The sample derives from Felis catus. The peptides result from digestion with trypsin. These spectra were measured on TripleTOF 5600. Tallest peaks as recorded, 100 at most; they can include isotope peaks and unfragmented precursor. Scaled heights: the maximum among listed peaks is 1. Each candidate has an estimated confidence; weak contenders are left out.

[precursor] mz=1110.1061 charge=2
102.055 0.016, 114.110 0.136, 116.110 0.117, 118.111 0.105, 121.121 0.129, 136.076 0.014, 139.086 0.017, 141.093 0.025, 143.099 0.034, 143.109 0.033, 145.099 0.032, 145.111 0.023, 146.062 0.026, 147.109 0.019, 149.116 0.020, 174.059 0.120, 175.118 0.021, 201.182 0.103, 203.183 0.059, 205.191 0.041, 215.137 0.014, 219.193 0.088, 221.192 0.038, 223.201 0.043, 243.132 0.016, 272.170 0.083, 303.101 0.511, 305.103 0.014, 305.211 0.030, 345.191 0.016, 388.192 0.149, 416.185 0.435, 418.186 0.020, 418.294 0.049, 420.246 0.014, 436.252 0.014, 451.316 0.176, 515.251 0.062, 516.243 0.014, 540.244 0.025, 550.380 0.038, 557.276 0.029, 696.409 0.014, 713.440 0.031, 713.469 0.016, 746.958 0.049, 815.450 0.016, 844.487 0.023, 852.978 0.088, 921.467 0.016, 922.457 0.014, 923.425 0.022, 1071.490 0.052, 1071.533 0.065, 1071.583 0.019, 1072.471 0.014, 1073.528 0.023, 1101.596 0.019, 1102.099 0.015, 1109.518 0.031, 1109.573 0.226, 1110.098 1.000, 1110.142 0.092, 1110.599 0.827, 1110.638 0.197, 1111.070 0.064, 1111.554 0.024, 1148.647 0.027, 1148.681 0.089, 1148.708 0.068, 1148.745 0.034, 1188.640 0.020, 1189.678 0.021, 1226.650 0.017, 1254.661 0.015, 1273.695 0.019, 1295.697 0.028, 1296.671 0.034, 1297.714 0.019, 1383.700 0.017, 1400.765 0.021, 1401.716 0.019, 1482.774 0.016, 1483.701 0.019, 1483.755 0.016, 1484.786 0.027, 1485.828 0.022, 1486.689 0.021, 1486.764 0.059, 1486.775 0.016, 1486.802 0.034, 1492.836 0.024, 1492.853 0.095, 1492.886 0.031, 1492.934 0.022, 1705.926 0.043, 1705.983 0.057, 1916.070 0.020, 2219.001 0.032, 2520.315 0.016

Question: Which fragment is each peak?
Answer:
451.32 y1 +K[iTRAQ8plex]
550.38 y2 +V
713.44 y3 +Y
1148.71 y7
696.41 y9++ +SR
1492.89 y10 +T
746.96 y10++
852.98 y12++ +PD
174.06 b1 +[Acetyl]-M
303.10 b2 +E
416.19 b3 +L
515.25 b4 +V
1071.53 b9
146.06 a1
388.19 a3
1101.60 precursor-NH3++
1110.10 precursor++
215.14 int EL-CO
243.13 int EL
436.25 int PPLQ
102.06 immonium E
136.08 immonium Y
305.21 cleaved tag
114.11 reporter
116.11 reporter
118.11 reporter
121.12 reporter
1102.10 precursor-NH3++ isotope
1110.60 precursor++ isotope

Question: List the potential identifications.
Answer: [Acetyl]-MELVPDTSRPPLQYVK[iTRAQ8plex] (prob. 99%)

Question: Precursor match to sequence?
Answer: Since the calculated m/z is 1110.1060, the error works out to +0.1 ppm.

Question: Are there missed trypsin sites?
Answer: None.

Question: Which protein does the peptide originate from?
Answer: Sulfotransferase (LOC101088902, A0ABI7ZWZ8), residues 1 to 16.

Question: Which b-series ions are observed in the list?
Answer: b1, b2, b3, b4 and b9.